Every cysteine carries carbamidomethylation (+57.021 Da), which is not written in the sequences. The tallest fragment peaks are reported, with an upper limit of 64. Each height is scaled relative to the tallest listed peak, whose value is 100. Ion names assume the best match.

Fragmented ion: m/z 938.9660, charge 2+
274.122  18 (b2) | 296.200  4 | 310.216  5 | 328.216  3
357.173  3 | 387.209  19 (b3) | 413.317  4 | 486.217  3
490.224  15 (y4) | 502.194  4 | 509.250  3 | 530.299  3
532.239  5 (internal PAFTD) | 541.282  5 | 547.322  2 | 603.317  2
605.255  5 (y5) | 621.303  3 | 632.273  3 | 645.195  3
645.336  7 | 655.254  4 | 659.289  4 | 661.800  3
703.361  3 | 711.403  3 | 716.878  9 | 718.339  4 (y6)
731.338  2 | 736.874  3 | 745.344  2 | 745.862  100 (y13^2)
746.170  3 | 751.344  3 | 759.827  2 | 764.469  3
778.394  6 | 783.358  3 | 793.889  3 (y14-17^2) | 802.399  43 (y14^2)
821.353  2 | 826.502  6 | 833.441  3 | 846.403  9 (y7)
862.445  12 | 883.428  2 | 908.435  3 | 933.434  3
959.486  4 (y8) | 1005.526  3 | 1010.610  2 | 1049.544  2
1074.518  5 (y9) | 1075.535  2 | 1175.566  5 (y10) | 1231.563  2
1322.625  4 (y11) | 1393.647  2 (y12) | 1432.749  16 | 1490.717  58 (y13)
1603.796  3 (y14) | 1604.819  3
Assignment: ICIPAFTDIQIDGEER
Reliability: 99%
Runners-up: none
PTMs: only the fixed ones; Formula: C81H129N21O28S; Calculated mass: 1875.9037 Da; Precursor mass error: +7.3 ppm; Matched intensity: 64%; Order not shown by the fragments: I1-C2, G13-R16

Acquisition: The sample was digested using trypsin.